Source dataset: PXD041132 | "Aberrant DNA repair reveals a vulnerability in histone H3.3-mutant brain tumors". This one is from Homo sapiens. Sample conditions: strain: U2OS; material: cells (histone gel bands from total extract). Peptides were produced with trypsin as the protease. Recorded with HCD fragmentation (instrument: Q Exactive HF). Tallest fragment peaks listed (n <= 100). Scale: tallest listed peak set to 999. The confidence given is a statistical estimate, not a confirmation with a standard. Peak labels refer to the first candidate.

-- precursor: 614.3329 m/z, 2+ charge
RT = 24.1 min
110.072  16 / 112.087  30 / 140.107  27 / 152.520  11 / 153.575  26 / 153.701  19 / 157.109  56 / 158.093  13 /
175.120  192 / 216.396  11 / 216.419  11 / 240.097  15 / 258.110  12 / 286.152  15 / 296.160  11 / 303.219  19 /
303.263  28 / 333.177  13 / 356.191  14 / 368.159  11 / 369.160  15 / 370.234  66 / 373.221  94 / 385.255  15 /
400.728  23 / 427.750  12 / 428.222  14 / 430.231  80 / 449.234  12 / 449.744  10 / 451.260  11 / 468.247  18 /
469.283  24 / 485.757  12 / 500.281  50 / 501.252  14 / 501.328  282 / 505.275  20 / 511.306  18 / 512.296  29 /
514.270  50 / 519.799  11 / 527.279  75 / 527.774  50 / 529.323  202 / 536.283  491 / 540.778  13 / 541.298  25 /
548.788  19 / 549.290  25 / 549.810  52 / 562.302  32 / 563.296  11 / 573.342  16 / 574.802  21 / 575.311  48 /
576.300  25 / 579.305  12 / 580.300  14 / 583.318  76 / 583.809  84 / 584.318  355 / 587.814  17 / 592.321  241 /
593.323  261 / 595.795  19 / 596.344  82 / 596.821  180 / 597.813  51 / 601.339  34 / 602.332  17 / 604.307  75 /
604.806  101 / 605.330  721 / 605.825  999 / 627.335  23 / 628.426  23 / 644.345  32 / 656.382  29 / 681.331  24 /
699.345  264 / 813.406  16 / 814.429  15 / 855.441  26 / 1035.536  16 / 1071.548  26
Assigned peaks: [(175.120, "y1 +R"), (373.221, "y3 +PT"), (529.323, "y4 +R"), (644.345, "y5 +D"), (400.728, "y6++ +R"), (549.810, "y8++ +K[Propionyl]N"), (428.222, "b3 +EK[Propionyl]N"), (584.318, "b4 +R"), (699.345, "b5 +D"), (855.441, "b6 +R"), (527.279, "b8++ +PT"), (157.109, "y1-H2O"), (158.093, "y1-NH3"), (356.191, "y3-NH3"), (511.306, "y4-H2O"), (512.296, "y4-NH3"), (449.234, "y7-NH3++"), (541.298, "y8-NH3++"), (296.160, "b2-H2O"), (681.331, "b5-H2O"), (468.247, "b7-NH3++"), (1035.536, "b8-H2O"), (605.330, "parent-H2O++"), (605.825, "parent-NH3++"), (112.087, "imm R-NH3")]
Assignment: EK[Propionyl]NRDRPTR
How sure: probable
PTMs: propionylation on K2
Calculated mass: 1226.6480 Da
Precursor mass error: +2.7 ppm
Matched intensity: 52%
Cleavages seen: 6 of 8
From protein: Spliceosome-associated protein CWC15 homolog (CWC15, Q9P013)
Position in protein: 73-81
Taxon: Homo sapiens
Precursor neutral mass: 1226.651 Da
Order not fixed by the main ion series: K2-N3, P7-T8